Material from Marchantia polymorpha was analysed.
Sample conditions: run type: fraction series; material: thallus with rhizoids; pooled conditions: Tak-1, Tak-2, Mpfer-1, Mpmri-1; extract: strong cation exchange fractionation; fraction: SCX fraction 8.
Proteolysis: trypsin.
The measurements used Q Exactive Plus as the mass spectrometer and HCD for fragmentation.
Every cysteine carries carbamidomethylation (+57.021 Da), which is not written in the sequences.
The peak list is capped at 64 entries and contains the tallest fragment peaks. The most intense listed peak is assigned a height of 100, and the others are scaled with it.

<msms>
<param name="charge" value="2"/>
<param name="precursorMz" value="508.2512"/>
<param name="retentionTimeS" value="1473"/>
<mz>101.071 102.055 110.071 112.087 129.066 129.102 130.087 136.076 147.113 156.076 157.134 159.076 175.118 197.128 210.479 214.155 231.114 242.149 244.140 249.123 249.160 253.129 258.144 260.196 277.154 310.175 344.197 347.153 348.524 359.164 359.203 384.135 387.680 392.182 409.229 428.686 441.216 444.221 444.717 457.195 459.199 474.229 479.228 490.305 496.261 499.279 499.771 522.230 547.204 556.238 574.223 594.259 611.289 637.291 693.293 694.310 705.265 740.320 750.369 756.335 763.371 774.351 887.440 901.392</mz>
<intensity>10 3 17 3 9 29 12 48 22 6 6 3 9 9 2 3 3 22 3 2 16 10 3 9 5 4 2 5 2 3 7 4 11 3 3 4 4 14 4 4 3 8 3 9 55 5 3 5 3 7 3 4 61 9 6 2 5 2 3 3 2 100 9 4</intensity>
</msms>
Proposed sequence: GAIYDSRPH, 99%
Mods: none | Calculated monoisotopic mass: 1014.4883 Da | Explained intensity: 65% | Cleavages seen: 7 of 8 | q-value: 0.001 | Protein: glutathione transferase (AXG93_412s1020, A0A176VP93) | Position in protein: 184-192 | Species: Marchantia polymorpha | Measured neutral mass: 1014.488 Da | Residues the ladder does not order: G1-A2
Marked peaks: 156.076 y1 +H, 253.129 y2 +P, 409.229 y3 +R, 496.261 y4 +S, 611.289 y5 +D, 774.351 y6 +Y, 387.680 y6++, 887.440 y7 +I, 444.221 y7++, 129.066 b2 +GA, 242.149 b3 +I, 763.371 b7, 594.259 y5-NH3, 756.335 y6-H2O, 101.071 a2, 214.155 a3, 244.140 internal SR, 249.160 internal IY-CO, 277.154 internal IY, 359.164 internal DSR, 392.182 internal IYD, 522.230 internal YDSR, 110.071 immonium H, 112.087 immonium R-NH3, 136.076 immonium Y